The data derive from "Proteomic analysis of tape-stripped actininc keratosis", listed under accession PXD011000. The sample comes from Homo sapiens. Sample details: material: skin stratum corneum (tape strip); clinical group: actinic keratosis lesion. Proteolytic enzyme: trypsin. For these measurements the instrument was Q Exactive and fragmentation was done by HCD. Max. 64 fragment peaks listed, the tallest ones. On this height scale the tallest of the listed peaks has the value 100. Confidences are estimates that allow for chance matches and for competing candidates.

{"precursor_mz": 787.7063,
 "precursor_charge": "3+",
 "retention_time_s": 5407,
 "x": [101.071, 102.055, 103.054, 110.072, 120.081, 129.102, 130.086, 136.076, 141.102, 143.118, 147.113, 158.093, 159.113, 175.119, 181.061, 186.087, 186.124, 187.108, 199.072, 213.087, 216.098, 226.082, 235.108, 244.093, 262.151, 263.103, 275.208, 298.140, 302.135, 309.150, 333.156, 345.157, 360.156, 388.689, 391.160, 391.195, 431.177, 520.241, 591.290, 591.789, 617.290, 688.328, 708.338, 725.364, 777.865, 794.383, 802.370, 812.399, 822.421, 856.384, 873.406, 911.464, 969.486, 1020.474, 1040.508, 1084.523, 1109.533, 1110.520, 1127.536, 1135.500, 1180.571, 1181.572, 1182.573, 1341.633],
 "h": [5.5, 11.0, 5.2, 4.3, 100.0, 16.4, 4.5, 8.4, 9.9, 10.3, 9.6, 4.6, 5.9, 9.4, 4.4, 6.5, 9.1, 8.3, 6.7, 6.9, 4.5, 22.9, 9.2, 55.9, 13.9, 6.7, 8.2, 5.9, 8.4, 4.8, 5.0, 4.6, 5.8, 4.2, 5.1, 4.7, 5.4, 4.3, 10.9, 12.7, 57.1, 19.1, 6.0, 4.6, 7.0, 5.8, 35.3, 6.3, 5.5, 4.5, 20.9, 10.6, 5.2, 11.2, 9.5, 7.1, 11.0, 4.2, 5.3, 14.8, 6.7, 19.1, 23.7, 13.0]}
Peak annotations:
y1	175.119
y2	262.151
y3	391.195
y4	520.241
y5	617.290
y5 2+	309.150
y6	688.328
y7	802.370
y8	873.406
y9	1020.474
y10	1135.500
b1	186.124
b5	725.364
b6	812.399
b7	911.464
b8	1040.508
b9	1127.536
b11	1341.633
y1-NH3	158.093
y8-NH3	856.384
b5-NH3	708.338
b6-H2O	794.383
b9-H2O	1109.533
b9-NH3	1110.520
int(SV-CO)	159.113
int(AN)	186.087
int(SV)	187.108
int(DF-CO)	235.108
int(DF)	263.103
int(APE)	298.140
int(SVD)	302.135
int(FAN)	333.156
int(ESVD)	431.177
imm. Q	101.071
imm. E	102.055
imm. F	120.081
imm. Y	136.076
Proposed peptide: [Carbamidomethyl]-KFYQTSVESVDFANAPEESR
Chance of being right: 0.70
Runners-up: none